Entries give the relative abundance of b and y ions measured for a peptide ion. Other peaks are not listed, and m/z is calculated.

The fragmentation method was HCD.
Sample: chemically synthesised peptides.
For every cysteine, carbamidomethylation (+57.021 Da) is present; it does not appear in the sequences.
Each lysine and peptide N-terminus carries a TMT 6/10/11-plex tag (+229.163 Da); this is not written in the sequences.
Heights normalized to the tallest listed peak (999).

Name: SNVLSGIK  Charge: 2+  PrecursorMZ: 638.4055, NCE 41
317.202,330 (b1)
376.276,839 (y1)
431.245,879 (b2)
489.360,160 (y2)
530.314,999 (b3)
546.381,519 (y3)
633.413,869 (y4)
643.398,699 (b4)
730.430,350 (b5)
746.497,559 (y5)
787.451,440 (b6)
845.566,160 (y6)
900.535,280 (b7)
959.609,180 (y7)

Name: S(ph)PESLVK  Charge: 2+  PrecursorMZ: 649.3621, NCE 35
376.276,529 (y1)
397.169,999 (b1)
451.281,20 (y6^2+)
475.344,260 (y2)
588.428,130 (y3)
623.264,80 (b3)
675.460,200 (y4)
804.503,30 (y5)
901.556,599 (y6)
922.448,30 (b6)

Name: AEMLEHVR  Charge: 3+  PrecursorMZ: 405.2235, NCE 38
175.119,400 (y1)
206.127,130 (y3^2+)
274.187,200 (y2)
301.207,340 (b1)
411.246,300 (y3)
430.250,999 (b2)
540.289,220 (y4)
561.290,360 (b3)
653.373,60 (y5)
674.374,60 (b4)
803.417,20 (b5)

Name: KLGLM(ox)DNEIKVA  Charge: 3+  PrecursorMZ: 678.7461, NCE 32
294.218,166 (b1^2+)
350.760,333 (b2^2+)
379.270,333 (b3^2+)
435.812,666 (b4^2+)
509.330,333 (b5^2+)
546.381,999 (y3)
566.844,833 (b6^2+)
587.428,166 (b1)
623.865,333 (b7^2+)
659.465,833 (y4)
688.386,666 (b8^2+)
744.928,166 (b9^2+)
788.508,166 (y5)
902.551,666 (y6)
1017.578,166 (y7)

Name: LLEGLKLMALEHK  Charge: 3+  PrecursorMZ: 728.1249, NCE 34
257.171,78 (y2^2+)
343.254,843 (b1)
376.276,973 (y1)
456.338,337 (b2)
513.335,999 (y2)
556.876,688 (b6^2+)
585.381,441 (b3)
613.418,519 (b7^2+)
642.377,571 (y3)
678.938,675 (b8^2+)
714.444,882 (y8^2+)
755.461,571 (y4)
770.999,389 (b10^2+)
799.497,324 (y10^2+)
826.498,493 (y5)
835.520,726 (b11^2+)
864.018,272 (y11^2+)
904.049,143 (b12^2+)
920.560,519 (y12^2+)
957.539,402 (y6)
1070.623,298 (y7)
1112.744,156 (b6)
1225.828,65 (b7)
1356.869,117 (b8)
1427.906,104 (b9)
1540.990,65 (b10)
1670.033,91 (b11)

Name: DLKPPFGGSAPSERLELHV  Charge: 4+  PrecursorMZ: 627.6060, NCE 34
118.086,20 (y1)
255.145,180 (y2)
345.197,60 (b1)
368.229,50 (y3)
383.732,20 (y6^2+)
408.273,310 (b3^2+)
456.800,60 (b4^2+)
458.281,30 (b2)
540.296,50 (y9^2+)
578.860,90 (b6^2+)
607.371,30 (b7^2+)
633.356,60 (b14^3+)
635.882,100 (b8^2+)
671.051,40 (b15^3+)
679.398,160 (b9^2+)
714.065,999 (b16^3+)
714.916,150 (b10^2+)
751.760,839 (b17^3+)
797.446,130 (b18^3+)
815.539,30 (b3)
846.939,50 (y16^2+)
871.480,20 (b13^2+)
982.532,10 (y8)
1070.594,20 (b16^2+)
1079.584,70 (y9)
1127.136,10 (b17^2+)
1351.696,10 (y13)